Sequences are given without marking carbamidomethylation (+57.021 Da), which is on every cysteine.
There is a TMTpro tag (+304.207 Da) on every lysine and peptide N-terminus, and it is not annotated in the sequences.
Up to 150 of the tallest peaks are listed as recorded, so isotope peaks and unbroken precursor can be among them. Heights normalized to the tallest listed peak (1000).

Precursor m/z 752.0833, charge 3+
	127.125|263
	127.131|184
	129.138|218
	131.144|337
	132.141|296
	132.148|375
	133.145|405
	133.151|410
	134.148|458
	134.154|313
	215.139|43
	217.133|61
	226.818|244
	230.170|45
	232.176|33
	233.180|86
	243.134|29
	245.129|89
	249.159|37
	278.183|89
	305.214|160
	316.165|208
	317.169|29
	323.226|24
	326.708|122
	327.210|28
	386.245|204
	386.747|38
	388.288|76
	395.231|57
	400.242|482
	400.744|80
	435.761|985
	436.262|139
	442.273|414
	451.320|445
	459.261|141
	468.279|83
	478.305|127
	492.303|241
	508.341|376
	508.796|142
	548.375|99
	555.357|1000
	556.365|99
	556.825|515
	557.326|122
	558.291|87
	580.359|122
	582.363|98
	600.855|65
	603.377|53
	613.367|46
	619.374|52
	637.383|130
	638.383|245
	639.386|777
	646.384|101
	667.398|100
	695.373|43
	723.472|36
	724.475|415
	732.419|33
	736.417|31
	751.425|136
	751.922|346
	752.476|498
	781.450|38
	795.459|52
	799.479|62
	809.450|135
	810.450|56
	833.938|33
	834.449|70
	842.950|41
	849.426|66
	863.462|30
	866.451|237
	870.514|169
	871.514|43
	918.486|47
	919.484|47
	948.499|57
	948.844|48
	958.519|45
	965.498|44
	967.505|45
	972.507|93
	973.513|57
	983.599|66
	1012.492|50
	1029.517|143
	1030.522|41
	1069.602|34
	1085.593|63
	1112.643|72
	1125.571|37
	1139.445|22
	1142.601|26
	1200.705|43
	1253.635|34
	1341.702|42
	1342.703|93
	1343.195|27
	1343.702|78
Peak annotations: reporter ion at 127.125; reporter ion at 127.131; reporter ion at 129.138; reporter ion at 131.144; reporter ion at 132.141; reporter ion at 132.148; reporter ion at 133.145; reporter ion at 133.151; reporter ion at 134.148; reporter ion at 134.154; internal IE-28 at 215.139; internal PF-28 at 217.133; internal IE at 243.134; internal PF at 245.129; b2(2+) at 278.183; tag ion at 305.214; internal PFA at 316.165; internal PFA M+1 at 317.169; b3(2+) at 326.708; b3(2+) M+1 at 327.210; b4(2+) at 400.242; b4(2+) M+1 at 400.744; b5(2+) at 435.761; b5(2+) M+1 at 436.262; b1 at 442.273; y1 at 451.320; b6(2+) at 492.303; y2 at 508.341; b2 at 555.357; b2 M+1 at 556.365; b7(2+) at 556.825; b7(2+) M+1 at 557.326; internal PFAIE at 558.291; b8(2+) at 613.367; y3-18 at 619.374; y3 at 637.383; b4 at 799.479; y5-17 at 849.426; y5 at 866.451; b5 at 870.514; b5 M+1 at 871.514; b6 at 983.599; y6-17 at 1012.492; y6 at 1029.517; y6 M+1 at 1030.522; b7 at 1112.643; y7-17 at 1125.571; y7 at 1142.601; y8-18 at 1253.635
Hits:
- HIPFAIELYDNEGK (firm)
Molecular formula: C92[13C]14H162N20[15N]4O29; Calculated mass: 2253.2291 Da; Precursor error: -0.4 ppm; Intensity explained: 64%; Backbone bonds with an ion: 12 of 13; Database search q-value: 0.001; Specificity: one end was not made by the enzyme; Order not shown by the fragments: D10-N11

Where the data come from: The digesting enzyme was trypsin. MS/MS acquired on Orbitrap Fusion Lumos.